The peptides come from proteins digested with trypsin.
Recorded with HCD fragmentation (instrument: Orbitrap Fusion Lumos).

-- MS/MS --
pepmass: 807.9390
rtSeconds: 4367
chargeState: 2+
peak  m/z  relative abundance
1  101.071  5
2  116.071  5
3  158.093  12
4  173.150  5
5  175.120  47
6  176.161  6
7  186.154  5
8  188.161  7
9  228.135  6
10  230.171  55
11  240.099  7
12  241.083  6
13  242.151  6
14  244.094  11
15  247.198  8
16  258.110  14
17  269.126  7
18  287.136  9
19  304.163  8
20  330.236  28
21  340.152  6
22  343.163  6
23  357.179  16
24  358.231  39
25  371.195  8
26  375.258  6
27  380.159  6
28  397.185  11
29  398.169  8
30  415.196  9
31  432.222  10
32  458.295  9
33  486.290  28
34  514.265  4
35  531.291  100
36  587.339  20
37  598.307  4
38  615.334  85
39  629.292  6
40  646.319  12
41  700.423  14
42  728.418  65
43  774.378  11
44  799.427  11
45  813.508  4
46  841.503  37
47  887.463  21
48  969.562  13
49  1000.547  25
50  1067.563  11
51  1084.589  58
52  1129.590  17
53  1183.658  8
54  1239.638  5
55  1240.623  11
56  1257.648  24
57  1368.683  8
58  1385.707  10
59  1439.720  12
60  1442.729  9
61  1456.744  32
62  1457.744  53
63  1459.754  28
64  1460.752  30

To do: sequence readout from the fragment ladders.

Converting the precursor at m/z 807.9390 (2+) to neutral mass gives 1613.863 Da.

y series | from C-terminus | start H2O + H+ (19.018):
y1 175.120: +156.102 = R
y2 304.163: +129.043 = E
y3 432.222: +128.059 = Q
y4 531.291: +99.069 = V
y5 646.319: +115.028 = D
y6 774.378: +128.059 = Q
y7 887.463: +113.085 = L/I
y8 1000.547: +113.084 = L/I
y9 1129.590: +129.043 = E
y10 1257.648: +128.058 = Q
Delta mass, final y ion to intact peptide (MH+): 357.22 = Q with the terminal +229.16

b series, read from the N-terminus, beginning at a proton (1.007):
b1 358.231: +357.224 = Q with the terminal +229.16
b2 486.290: +128.059 = Q
b3 615.334: +129.044 = E
b4 728.418: +113.084 = L/I
b5 841.503: +113.085 = L/I
b6 969.562: +128.059 = Q
b7 1084.589: +115.027 = D
b8 1183.658: +99.069 = V
The whole peptide (MH+ - H2O) lies 413.20 above the last b ion, matching an unread stretch

The peptide that matches is [+229.1629]-QQEILQDVQER, with a calculated mass of 1613.858 Da. The masses do not tell L from I, so that choice is not read from the ladders.

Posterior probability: 99%
Peaks accounted for: y1 = 175.120, y2 = 304.163, y3 = 432.222, y4 = 531.291, y5 = 646.319, y6 = 774.378, y7 = 887.463, y8 = 1000.547, y9 = 1129.590, y10 = 1257.648, b1 = 358.231, b2 = 486.290, b3 = 615.334, b4 = 728.418, b5 = 841.503, b6 = 969.562, b7 = 1084.589, b8 = 1183.658, y1-17 = 158.093, y2-17 = 287.136, y3-17 = 415.196, y4-17 = 514.265, y5-17 = 629.292, y10-18 = 1239.638, y10-17 = 1240.623, b3-17 = 598.307, b7-17 = 1067.563, a1 = 330.236, a2 = 458.295, a3 = 587.339, a4 = 700.423, a5 = 813.508, prec-17^2 = 799.427, int VQ = 228.135, int QE-18 = 240.099, int LQ = 242.151, int QD = 244.094, int QE = 258.110, int QDV = 343.163, int LQD = 357.179, int QEI = 371.195, Imm-Q = 101.071, whole tag = 230.171